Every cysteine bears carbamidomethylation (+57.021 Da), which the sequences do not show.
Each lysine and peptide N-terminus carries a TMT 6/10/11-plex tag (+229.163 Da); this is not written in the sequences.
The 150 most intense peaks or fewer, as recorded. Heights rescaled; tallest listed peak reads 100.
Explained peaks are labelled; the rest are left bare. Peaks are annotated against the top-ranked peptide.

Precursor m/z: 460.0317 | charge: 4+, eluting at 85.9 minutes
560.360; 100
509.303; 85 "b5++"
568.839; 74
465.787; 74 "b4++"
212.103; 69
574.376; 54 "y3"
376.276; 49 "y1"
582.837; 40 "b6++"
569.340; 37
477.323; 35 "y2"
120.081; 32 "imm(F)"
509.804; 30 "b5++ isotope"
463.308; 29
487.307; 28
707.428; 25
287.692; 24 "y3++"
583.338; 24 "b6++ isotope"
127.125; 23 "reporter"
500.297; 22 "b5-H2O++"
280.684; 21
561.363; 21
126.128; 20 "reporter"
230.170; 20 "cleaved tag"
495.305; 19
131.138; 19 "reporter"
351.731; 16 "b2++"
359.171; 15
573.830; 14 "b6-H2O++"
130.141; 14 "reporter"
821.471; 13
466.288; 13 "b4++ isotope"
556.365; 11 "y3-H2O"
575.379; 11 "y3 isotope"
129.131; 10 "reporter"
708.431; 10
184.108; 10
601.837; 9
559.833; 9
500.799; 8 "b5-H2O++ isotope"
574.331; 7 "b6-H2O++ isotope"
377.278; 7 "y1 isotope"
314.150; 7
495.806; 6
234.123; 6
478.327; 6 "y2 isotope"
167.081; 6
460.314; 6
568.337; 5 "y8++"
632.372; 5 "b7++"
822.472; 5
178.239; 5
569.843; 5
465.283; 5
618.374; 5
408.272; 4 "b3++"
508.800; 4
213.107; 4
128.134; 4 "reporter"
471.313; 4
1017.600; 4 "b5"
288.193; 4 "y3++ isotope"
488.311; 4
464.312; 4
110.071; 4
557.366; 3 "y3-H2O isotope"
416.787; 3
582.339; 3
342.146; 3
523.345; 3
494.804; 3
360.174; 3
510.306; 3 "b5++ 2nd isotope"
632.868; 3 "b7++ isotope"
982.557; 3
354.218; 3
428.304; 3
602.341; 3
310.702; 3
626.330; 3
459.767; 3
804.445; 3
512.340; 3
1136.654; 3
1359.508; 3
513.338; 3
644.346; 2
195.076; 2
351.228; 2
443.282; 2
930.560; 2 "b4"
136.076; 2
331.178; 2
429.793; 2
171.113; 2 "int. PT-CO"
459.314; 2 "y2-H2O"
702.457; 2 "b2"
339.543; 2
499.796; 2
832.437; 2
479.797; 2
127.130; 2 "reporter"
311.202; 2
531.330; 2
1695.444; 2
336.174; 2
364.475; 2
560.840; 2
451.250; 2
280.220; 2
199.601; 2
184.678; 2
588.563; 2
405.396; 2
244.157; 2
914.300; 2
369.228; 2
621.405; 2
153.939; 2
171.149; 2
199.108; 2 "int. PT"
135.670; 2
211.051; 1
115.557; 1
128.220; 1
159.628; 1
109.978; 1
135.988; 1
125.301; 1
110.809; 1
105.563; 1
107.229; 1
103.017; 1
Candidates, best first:
#1 KDIDSFVPTK: very strong
Calculated mass: 1836.0965 Da; Explained intensity: 51%; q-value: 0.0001; From protein: Acetyltransferase component of pyruvate dehydrogenase complex (DLAT, A0ABI7ZC99); Protein positions: 387-396; Organism: Felis catus; Order taken from the database: K1-D2

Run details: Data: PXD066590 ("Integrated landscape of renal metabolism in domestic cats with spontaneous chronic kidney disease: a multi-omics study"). Sample origin: Felis catus. Sample conditions: material: kidney medulla. Protease for the digest: trypsin. MS used: Orbitrap Fusion Lumos.